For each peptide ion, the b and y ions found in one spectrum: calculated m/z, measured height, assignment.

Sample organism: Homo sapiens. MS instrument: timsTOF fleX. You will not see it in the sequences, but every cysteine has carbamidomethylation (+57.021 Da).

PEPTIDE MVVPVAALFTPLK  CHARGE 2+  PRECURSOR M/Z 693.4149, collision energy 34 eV
860.524 ... 62 <y8>
928.532 ... 30 <b9>
959.592 ... 77 <y9>
1056.645 ... 100 <y10>
1155.714 ... 32 <y11>

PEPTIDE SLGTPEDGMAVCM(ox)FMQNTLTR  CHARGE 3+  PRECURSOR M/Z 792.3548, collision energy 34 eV
700.315 ... 82 <b7>
863.440 ... 56 <y7>
888.377 ... 63 <b9>
959.414 ... 100 <b10>
960.410 ... 87 <y16^2+>
1008.936 ... 39 <y17^2+>
1010.509 ... 21 <y8>
1058.482 ... 68 <b11>
1087.970 ... 75 <y19^2+>
1157.544 ... 14 <y9>

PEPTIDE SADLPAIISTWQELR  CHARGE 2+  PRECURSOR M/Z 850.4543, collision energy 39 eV
832.431 ... 97 <y6>
919.463 ... 100 <y7>
1032.547 ... 72 <y8>
1145.631 ... 31 <y9>
1313.721 ... 31 <y11>

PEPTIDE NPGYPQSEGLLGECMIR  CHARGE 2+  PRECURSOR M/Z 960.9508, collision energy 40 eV
744.331 ... 85 <b7>
878.422 ... 19 <y7>
930.395 ... 100 <b9>
1043.479 ... 22 <b10>
1048.528 ... 91 <y9>

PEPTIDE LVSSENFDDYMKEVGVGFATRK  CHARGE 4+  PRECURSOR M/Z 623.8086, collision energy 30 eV
835.478 ... 21 <y8>
931.959 ... 100 <y16^2+>
934.547 ... 18 <y9>
988.980 ... 42 <y17^2+>
1053.502 ... 44 <y18^2+>
1063.589 ... 48 <y10>
1097.018 ... 82 <y19^2+>

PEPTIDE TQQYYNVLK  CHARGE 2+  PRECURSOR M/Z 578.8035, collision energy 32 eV
636.372 ... 17 <y5>
798.342 ... 63 <b6>
799.435 ... 70 <y6>
897.410 ... 83 <b7>
927.493 ... 100 <y7>
1010.494 ... 69 <b8>
1055.552 ... 31 <y8>